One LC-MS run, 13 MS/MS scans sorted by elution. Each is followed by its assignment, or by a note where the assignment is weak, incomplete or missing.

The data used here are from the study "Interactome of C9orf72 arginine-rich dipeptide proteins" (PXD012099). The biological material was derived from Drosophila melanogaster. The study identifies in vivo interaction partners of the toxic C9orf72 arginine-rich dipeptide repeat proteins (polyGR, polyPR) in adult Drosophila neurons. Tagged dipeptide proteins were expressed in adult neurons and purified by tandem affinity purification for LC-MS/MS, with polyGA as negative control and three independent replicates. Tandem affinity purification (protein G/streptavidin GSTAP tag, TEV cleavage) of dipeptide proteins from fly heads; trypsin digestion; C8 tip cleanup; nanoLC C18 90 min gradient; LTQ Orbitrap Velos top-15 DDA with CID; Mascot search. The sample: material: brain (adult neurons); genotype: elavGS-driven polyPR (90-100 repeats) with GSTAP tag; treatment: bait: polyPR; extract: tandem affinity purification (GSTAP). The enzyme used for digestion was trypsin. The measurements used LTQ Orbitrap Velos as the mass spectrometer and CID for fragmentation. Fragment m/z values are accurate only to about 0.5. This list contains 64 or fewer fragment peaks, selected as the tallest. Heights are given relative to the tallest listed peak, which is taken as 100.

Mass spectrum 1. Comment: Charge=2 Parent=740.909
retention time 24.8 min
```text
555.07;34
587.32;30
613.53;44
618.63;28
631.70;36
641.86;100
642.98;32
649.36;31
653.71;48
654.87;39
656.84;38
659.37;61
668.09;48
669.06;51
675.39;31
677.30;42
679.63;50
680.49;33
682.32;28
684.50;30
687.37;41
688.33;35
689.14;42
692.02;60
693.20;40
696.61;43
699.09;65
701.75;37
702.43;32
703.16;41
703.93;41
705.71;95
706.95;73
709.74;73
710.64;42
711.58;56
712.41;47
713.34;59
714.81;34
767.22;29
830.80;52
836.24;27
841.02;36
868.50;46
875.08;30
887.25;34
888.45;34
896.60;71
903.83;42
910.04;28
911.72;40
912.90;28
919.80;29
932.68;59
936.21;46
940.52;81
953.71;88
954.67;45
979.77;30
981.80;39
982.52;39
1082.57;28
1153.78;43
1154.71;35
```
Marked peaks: {"b(11)++": 618.63, "y(7)": 767.22, "y(8)": 896.60, "y(9)": 1082.57, "y(10)": 1153.78, "y(10) M+1": 1154.71}
Matches: {"AKKAE[Carbamidomethyl]ELHAAEVK": 0.15, "AKKAEE[Carbamidomethyl]LHAAEVK": 0.15, "AKKAEELH[Carbamidomethyl]AAEVK": 0.10, "AKKAEELHAAE[Carbamidomethyl]VK": 0.05, "other": 0.55}
Same sequence; the site is what is uncertain.
Measured neutral mass: 1479.803 Da

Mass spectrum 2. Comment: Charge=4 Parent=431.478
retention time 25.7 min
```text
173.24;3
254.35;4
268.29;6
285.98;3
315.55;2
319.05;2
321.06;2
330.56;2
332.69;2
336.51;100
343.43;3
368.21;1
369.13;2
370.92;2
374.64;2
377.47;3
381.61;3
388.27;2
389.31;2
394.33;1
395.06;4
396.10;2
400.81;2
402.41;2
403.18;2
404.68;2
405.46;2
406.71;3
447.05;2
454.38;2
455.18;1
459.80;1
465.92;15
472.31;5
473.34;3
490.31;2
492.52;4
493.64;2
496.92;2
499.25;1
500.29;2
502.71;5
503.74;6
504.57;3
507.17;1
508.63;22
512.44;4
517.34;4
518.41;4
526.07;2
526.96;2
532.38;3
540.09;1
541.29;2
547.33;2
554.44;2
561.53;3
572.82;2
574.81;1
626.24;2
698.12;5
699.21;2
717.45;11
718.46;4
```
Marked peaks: {"a(2)": 173.24, "y(8)+++": 336.51, "y(3)": 343.43, "y(12)+++": 465.92, "y(4)": 472.31, "y(13)+++": 508.63, "y(9)++": 561.53, "y(12)++": 698.12, "b(7)": 717.45, "b(7) M+1": 718.46}
Matches: {"SLKGSEDIRAH[Carbamidomethyl]EAPR": 0.70, "other": 0.30}
Measured neutral mass: 1721.883 Da

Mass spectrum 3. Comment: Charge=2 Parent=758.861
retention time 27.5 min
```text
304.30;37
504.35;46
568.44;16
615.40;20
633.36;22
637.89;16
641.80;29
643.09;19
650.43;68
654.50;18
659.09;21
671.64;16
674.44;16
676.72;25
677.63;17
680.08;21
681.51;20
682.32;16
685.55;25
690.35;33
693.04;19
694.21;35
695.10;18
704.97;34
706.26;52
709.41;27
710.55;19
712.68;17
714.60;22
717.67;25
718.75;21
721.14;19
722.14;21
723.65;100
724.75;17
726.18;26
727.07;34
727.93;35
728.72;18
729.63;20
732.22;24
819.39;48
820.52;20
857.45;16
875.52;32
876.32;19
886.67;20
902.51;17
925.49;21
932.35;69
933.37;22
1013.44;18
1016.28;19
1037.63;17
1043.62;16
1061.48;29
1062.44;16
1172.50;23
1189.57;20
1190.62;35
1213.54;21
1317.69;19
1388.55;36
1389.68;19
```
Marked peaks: {"y(2)": 304.30, "y(4)": 504.35, "b(5)-NH3": 568.44, "y(5)-H2O": 615.40, "y(5)": 633.36, "b(6)-NH3": 681.51, "y(6)": 819.39, "y(6) M+1": 820.52, "y(7)": 932.35, "y(7) M+1": 933.37, "b(8)": 1013.44, "y(8)": 1061.48, "y(8) M+1": 1062.44, "y(9)-NH3": 1172.50, "y(9)": 1189.57, "b(10)": 1213.54, "y(10)": 1317.69, "y(11)": 1388.55, "y(11) M+1": 1389.68}
Matches: {"KAQQELE[Carbamidomethyl]EAEER": 0.25, "KAQQELEE[Carbamidomethyl]AEER": 0.15, "other": 0.60}
Same sequence; the site is what is uncertain.
Measured neutral mass: 1515.707 Da

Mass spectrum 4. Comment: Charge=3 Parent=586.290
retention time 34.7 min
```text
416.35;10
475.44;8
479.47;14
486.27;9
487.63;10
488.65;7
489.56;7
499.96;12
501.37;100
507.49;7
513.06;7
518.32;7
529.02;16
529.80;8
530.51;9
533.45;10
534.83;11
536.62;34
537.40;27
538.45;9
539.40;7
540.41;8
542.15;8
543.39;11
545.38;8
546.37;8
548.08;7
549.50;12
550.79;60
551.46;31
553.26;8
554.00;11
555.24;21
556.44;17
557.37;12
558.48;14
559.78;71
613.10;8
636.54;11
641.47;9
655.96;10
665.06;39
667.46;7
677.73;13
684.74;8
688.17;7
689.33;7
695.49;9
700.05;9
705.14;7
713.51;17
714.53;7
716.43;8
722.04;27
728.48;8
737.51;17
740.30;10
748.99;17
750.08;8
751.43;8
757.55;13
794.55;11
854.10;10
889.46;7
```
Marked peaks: {"y(8)++": 479.47, "b(5)": 486.27, "y(9)++": 529.02, "b(11)-H2O++": 551.46, "y(11)++": 636.54, "y(12)++": 665.06, "y(6)": 695.49, "y(13)++": 722.04, "y(14)++": 757.55, "y(7)": 794.55}
Matches: {"ENANGTNVYVGIH[Carbamidomethyl]PSK": 0.65, "other": 0.35}
Measured neutral mass: 1755.848 Da

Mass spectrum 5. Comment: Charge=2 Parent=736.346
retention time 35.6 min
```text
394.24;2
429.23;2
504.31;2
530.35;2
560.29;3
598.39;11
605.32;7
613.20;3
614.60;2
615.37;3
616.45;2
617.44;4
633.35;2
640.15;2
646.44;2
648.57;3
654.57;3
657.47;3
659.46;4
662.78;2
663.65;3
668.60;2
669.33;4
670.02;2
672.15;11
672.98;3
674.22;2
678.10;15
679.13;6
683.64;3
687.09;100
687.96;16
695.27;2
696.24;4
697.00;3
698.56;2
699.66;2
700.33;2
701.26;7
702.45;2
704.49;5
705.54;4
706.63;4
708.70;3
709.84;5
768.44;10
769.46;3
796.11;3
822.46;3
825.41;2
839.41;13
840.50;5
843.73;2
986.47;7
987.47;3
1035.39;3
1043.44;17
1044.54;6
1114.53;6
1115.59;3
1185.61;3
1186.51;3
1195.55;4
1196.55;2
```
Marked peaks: {"b(5)": 429.23, "y(4)": 504.31, "y(5)": 605.32, "b(7)-H2O": 615.37, "b(7)": 633.35, "b(8)": 704.49, "y(6)": 768.44, "y(6) M+1": 769.46, "y(7)-NH3": 822.46, "y(7)": 839.41, "y(7) M+1": 840.50, "y(8)": 986.47, "y(8) M+1": 987.47, "y(9)": 1043.44, "y(9) M+1": 1044.54, "y(10)": 1114.53, "y(10) M+1": 1115.59, "y(11)": 1185.61, "y(11) M+1": 1186.51}
Matches: {"TGQAAGFAYTD[Carbamidomethyl]ANK": 0.70, "other": 0.30}
Measured neutral mass: 1470.677 Da

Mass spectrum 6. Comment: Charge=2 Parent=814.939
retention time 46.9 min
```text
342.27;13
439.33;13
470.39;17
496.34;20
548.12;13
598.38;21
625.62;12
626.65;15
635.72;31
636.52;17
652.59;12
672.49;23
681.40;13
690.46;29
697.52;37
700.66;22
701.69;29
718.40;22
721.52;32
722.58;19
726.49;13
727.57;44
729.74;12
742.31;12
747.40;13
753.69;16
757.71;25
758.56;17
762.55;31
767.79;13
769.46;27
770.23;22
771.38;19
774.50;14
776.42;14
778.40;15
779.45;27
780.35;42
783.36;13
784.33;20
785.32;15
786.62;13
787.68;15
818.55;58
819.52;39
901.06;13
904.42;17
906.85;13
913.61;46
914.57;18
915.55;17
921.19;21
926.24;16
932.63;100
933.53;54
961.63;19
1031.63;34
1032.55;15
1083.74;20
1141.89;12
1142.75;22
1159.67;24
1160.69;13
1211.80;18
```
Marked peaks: {"b(3)": 342.27, "b(4)": 470.39, "y(3)": 496.34, "b(5)": 598.38, "b(6)": 697.52, "y(5)": 721.52, "y(5) M+1": 722.58, "y(12)++": 757.71, "y(6)": 818.55, "y(6) M+1": 819.52, "y(7)": 932.63, "y(7) M+1": 933.53, "y(8)": 1031.63, "y(8) M+1": 1032.55, "y(9)": 1159.67, "y(9) M+1": 1160.69}
Matches: {"DLLQQVNPPKYE[Carbamidomethyl]K": 0.55, "DLLQQVNPPK[Carbamidomethyl]YEK": 0.15, "other": 0.30}
Same sequence; the site is what is uncertain.
Measured neutral mass: 1627.863 Da

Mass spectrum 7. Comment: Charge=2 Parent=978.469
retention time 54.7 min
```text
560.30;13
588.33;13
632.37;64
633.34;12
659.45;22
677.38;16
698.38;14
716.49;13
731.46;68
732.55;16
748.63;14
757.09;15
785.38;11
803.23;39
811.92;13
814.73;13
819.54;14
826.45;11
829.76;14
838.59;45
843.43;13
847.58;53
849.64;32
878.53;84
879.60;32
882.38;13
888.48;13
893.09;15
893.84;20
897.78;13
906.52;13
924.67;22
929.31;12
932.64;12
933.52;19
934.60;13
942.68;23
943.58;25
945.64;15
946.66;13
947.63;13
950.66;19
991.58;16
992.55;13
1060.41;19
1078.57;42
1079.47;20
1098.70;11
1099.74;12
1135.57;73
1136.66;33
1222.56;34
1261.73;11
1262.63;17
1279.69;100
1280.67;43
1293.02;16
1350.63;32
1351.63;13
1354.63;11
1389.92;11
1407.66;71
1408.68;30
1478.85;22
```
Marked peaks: {"b(7)-H2O": 588.33, "y(5)": 632.37, "y(5) M+1": 633.34, "b(8)-H2O": 659.45, "b(8)": 677.38, "b(9)-H2O": 716.49, "y(6)": 731.46, "y(6) M+1": 732.55, "y(17)++": 811.92, "y(18)++": 847.58, "y(7) or b(11)": 878.53, "y(8)": 991.58, "y(8) M+1": 992.55, "y(9) or b(13)": 1078.57, "y(10)": 1135.57, "y(10) M+1": 1136.66, "y(11)": 1222.56, "y(12)-NH3": 1262.63, "y(12)": 1279.69, "y(12) M+1": 1280.67, "y(13)": 1350.63, "y(13) M+1": 1351.63, "y(14)": 1407.66, "y(14) M+1": 1408.68, "y(15)": 1478.85}
Matches: {"YVAGSAGAGSGSLFVANH[Carbamidomethyl]AY": 0.70, "other": 0.30}
Measured neutral mass: 1954.923 Da

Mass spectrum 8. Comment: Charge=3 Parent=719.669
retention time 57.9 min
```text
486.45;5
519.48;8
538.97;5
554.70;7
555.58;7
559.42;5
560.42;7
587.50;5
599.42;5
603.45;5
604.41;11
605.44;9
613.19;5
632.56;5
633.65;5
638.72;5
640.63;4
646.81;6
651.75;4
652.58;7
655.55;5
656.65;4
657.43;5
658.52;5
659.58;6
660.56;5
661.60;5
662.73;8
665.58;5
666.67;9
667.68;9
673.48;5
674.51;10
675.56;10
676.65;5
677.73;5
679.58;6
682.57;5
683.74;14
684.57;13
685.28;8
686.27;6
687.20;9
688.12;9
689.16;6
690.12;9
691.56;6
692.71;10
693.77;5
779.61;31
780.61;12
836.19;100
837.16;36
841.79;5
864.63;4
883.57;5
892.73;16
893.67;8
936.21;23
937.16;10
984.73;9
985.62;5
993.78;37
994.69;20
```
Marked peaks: {"y(8)++": 519.48, "b(6)": 599.42, "b(12)++": 666.67, "y(12)++": 779.61, "y(13)++": 836.19, "y(14)++": 892.73, "y(15)++": 936.21, "y(16)++": 993.78}
Matches: {"GLDSILC[Carbamidomethyl]C[Carbamidomethyl]EAPDKNIYC[Carbamidomethyl]K as its M+1 isotope": 0.60, "other": 0.40}
Measured neutral mass: 2155.985 Da (M+1 peak)

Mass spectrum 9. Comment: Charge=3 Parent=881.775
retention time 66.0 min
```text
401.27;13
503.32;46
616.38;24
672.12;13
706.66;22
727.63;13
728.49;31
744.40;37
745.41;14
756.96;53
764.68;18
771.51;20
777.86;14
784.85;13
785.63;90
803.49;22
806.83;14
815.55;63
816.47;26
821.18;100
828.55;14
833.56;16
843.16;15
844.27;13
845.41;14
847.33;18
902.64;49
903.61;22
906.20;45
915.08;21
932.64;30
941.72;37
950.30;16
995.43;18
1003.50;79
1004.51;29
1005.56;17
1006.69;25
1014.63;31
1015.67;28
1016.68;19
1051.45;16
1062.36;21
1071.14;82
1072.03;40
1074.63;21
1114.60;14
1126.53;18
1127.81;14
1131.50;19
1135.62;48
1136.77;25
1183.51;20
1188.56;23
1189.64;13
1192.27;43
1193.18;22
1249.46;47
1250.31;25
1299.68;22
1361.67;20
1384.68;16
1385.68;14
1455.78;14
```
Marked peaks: {"y(4)": 503.32, "y(5)": 616.38, "b(12)++": 728.49, "y(6)": 744.40, "y(6) M+1": 745.41, "b(13)++": 756.96, "b(14)++": 785.63, "y(7)": 815.55, "y(7) M+1": 816.47, "b(15)++": 821.18, "y(8)": 902.64, "y(8) M+1": 903.61, "b(17)-H2O++": 906.20, "b(17)++": 915.08, "b(18)-H2O++": 941.72, "b(8)-H2O": 995.43, "y(9)": 1003.50, "y(9) M+1": 1004.51, "b(19)++": 1014.63, "b(20)++": 1071.14, "y(10)": 1074.63, "y(11)-NH3": 1114.60, "b(9)": 1126.53, "y(11)": 1131.50, "b(21)++": 1135.62, "y(12)": 1188.56, "y(12) M+1": 1189.64, "b(22)++": 1192.27, "b(23)++": 1249.46, "b(11)": 1384.68, "b(11) M+1": 1385.68, "b(12)": 1455.78}
Matches: {"ELEELGE[Carbamidomethyl]RLEEAGGATSAQIELNK": 0.40, "ELEELGERLE[Carbamidomethyl]EAGGATSAQIELNK": 0.15, "ELEELGERLEE[Carbamidomethyl]AGGATSAQIELNK": 0.15, "other": 0.30}
Same sequence; the site is what is uncertain.
Measured neutral mass: 2642.303 Da

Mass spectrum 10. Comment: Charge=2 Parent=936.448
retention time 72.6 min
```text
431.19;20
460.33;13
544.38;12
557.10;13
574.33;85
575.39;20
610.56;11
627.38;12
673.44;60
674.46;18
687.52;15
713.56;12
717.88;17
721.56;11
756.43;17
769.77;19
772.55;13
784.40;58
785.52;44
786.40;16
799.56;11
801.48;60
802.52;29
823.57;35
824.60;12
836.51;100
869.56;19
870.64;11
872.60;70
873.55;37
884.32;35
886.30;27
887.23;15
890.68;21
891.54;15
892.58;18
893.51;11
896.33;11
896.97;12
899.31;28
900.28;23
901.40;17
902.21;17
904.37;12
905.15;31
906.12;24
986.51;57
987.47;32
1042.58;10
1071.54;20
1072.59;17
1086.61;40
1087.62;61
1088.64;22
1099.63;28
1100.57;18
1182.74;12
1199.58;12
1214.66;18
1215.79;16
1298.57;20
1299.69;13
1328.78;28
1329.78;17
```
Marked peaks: {"b(3)": 431.19, "y(3)": 460.33, "b(4)": 544.38, "y(4)": 574.33, "y(4) M+1": 575.39, "y(5)": 673.44, "y(5) M+1": 674.46, "y(12)++": 721.56, "b(6)-NH3": 756.43, "y(6)": 801.48, "y(6) M+1": 802.52, "y(7)": 872.60, "y(7) M+1": 873.55, "y(8)": 986.51, "y(8) M+1": 987.47, "b(9)": 1071.54, "b(9) M+1": 1072.59, "y(9)": 1099.63, "y(9) M+1": 1100.57, "b(10)": 1199.58, "y(10)": 1214.66, "y(10) M+1": 1215.79, "b(11)": 1298.57, "b(11) M+1": 1299.69, "y(11)": 1328.78, "y(11) M+1": 1329.78}
Matches: {"DWEINDLNAQVND[Carbamidomethyl]LR": 0.70, "other": 0.30}
Measured neutral mass: 1870.881 Da

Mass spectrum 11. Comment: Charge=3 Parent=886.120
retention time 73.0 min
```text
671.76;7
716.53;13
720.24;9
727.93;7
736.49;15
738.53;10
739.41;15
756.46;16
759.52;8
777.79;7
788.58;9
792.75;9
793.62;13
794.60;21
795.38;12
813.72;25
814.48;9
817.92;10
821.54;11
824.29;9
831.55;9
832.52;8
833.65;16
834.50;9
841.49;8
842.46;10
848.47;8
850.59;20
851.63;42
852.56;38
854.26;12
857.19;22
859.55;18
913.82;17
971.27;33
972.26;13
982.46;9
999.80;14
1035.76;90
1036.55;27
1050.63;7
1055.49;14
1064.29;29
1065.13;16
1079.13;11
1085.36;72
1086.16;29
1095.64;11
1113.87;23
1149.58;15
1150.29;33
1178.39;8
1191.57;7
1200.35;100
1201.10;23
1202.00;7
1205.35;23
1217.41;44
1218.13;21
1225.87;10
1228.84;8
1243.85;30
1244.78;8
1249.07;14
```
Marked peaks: {"y(13)++": 671.76, "y(7) or b(6)": 716.53, "y(14)++": 736.49, "y(16)++": 857.19, "y(17)++": 913.82, "y(18)++ or b(17)++": 971.27, "y(19)++": 1035.76, "b(9)-NH3": 1055.49, "y(20)++": 1085.36, "y(21)++": 1178.39, "b(22)++": 1191.57, "y(22)++": 1228.84}
Matches: {"LSTE[Carbamidomethyl]VEDLQLEVDRANAIANAAEK": 0.20, "[Carbamidomethyl]-LSTEVEDLQLEVDRANAIANAAEK": 0.15, "LSTEVED[Carbamidomethyl]LQLEVDRANAIANAAEK": 0.15, "LSTEVE[Carbamidomethyl]DLQLEVDRANAIANAAEK": 0.05, "other": 0.45}
Same sequence; the site is what is uncertain.
Measured neutral mass: 2655.338 Da

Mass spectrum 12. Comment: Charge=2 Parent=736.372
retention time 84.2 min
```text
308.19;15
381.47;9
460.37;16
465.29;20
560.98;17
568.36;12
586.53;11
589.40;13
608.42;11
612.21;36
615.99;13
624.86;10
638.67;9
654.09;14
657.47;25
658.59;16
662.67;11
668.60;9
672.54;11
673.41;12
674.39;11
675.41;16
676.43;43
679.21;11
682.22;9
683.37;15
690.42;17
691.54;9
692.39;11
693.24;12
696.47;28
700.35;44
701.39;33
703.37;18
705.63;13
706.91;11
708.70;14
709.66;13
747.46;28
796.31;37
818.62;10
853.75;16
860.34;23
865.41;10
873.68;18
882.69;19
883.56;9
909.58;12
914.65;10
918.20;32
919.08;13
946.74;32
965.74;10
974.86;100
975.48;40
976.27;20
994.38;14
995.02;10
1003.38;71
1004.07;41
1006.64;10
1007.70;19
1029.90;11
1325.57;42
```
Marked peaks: {"y(4)": 460.37, "b(4)": 465.29, "y(5)": 589.40, "b(5)": 612.21, "y(6)": 676.43, "y(7)": 747.46, "b(7)": 796.31, "b(8)-H2O": 865.41, "b(9)-H2O": 994.38, "y(9)": 1007.70, "b(12)": 1325.57}
Matches: {"[Formyl]-SYDAFLASESLIK": 0.90}
Molecular formula: C67H102N14O23
Share of listed intensity explained: 22%
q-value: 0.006
Measured neutral mass: 1470.729 Da

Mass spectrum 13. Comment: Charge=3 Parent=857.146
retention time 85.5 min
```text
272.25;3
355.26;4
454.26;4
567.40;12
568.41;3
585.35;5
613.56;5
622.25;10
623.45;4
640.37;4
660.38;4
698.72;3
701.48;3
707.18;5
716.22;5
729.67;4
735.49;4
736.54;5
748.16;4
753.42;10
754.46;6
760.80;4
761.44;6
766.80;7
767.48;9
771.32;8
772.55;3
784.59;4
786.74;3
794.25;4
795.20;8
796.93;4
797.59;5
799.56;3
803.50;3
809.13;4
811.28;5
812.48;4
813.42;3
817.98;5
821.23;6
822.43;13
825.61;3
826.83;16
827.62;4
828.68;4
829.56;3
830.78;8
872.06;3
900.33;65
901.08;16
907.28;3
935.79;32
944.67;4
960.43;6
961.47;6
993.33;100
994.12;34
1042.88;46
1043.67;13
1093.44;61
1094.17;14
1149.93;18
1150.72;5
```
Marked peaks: -
Matches: unidentified
Measured neutral mass: 2568.416 Da